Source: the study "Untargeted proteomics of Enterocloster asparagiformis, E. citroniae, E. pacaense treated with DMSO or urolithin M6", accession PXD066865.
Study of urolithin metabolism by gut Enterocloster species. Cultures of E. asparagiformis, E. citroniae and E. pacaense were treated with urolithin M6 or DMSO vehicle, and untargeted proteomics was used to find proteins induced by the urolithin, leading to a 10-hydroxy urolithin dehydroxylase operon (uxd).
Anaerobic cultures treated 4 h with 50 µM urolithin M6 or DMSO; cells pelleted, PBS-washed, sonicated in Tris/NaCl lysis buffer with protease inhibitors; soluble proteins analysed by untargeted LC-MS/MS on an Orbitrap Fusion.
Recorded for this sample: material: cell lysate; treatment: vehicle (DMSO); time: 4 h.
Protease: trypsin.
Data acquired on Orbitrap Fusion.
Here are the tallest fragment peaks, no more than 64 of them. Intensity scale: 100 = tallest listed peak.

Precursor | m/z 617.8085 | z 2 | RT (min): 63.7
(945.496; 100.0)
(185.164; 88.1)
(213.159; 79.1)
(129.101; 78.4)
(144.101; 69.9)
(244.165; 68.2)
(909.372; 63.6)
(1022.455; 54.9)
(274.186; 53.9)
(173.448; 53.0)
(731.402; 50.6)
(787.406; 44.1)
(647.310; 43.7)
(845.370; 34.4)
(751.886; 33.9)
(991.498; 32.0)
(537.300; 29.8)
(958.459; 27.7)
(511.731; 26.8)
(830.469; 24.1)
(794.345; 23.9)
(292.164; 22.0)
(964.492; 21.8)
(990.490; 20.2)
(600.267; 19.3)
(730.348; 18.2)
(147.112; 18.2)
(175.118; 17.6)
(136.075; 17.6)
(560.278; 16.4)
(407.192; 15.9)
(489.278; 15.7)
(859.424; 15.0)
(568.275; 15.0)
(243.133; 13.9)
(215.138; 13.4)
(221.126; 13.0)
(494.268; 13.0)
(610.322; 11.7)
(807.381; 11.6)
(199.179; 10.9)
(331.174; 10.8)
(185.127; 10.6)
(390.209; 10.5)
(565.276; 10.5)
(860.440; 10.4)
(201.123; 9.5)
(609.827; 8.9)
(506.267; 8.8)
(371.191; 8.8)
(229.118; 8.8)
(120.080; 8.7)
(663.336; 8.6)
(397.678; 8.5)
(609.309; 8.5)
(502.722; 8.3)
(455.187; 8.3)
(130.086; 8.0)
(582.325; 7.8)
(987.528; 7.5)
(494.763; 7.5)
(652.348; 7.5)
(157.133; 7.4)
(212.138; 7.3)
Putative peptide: VLLDM[Oxidation]SGNDVR (firm, 99%)
Mods: oxidation on M5
Calculated monoisotopic mass: 1233.6023 Da
Precursor mass error: +0.1 ppm
Intensity explained: 37%
Bonds covered: 8 of 10
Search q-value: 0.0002
From protein: UPF0597 protein WMQ36_21230 (WMQ36_21230, A0ABV1DAV3)
Organism: Enterocloster hominis
Precursor neutral mass: 1233.602 Da
Order not shown by the fragments: G7-D9
Fragment ions: 185.164 a2, 213.159 b2, 909.372 y8, 1022.455 y9, 274.186 y2, 647.310 y6, 845.370 y8-CH4SO, 958.459 y9-CH4SO, 511.731 y9++, 794.345 y7, 730.348 y7-CH4SO, 175.118 y1, 560.278 y5, 568.275 y10++, 397.678 y7++, 502.722 y9-H2O++, 455.187 y8++